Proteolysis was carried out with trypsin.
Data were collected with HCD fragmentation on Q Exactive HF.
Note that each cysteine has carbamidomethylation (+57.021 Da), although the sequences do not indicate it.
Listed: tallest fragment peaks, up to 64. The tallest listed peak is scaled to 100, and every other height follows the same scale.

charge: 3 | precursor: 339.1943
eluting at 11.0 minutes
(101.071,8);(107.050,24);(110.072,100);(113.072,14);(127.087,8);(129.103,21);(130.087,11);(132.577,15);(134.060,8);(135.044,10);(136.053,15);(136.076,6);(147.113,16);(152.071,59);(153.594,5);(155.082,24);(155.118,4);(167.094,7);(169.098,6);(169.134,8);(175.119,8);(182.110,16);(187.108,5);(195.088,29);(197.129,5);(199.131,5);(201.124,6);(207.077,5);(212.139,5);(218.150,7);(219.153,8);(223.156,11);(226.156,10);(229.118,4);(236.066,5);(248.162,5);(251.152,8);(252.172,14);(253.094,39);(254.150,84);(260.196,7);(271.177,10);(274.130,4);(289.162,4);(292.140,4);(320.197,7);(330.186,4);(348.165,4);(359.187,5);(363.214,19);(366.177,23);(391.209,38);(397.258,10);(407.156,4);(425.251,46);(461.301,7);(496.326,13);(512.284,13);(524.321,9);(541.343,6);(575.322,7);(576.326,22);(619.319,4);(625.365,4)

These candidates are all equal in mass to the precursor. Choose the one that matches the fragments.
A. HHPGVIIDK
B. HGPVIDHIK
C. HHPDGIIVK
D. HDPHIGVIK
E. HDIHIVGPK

Selected: B, HGPVIDHIK. In terms of matched b and y ions, the counts are 1 for A, 10 for B, 1 for C, 3 for D and 3 for E.

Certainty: 0.99
Labelled peaks:
mz,ion
110.072,immonium H
254.150,int GPV
391.209,b4
195.088,b2
366.177,int IDH
129.103,y1-18
363.214,a4
147.113,y1
512.284,y4
130.087,y1-17
397.258,y3
260.196,y2
167.094,a2
199.131,y3^2+
292.140,b3
625.365,y5
274.130,b3-18
619.319,b6